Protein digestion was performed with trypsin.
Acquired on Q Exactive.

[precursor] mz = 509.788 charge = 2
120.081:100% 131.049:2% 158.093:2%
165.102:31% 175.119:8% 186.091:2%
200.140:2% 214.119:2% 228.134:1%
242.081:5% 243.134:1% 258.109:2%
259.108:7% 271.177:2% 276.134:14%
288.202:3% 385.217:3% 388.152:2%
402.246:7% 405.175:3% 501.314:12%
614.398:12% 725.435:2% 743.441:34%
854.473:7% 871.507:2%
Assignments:
175.119	y(1) +R
288.202	y(2) +I
402.246	y(3) +N
501.314	y(4) +V
614.398	y(5) +I
743.441	y(6) +E
871.507	y(7) +Q
276.134	b(2) +FQ
405.175	b(3) +E
158.093	y(1)-NH3
271.177	y(2)-NH3
385.217	y(3)-NH3
725.435	y(6)-H2O
854.473	y(7)-NH3
259.108	b(2)-NH3
388.152	b(3)-NH3
200.140	NI-CO internal
214.119	VN internal
228.134	NI internal
243.134	EI internal
258.109	QE internal
120.081	Imm-F
Leading candidate: FQEIVNIR (99%)
PTMs: none
Chemical formula: C46H75N13O13
Monoisotopic mass: 1017.5607 Da
Cleavages seen: 7 of 7
Precursor neutral mass: 1017.561 Da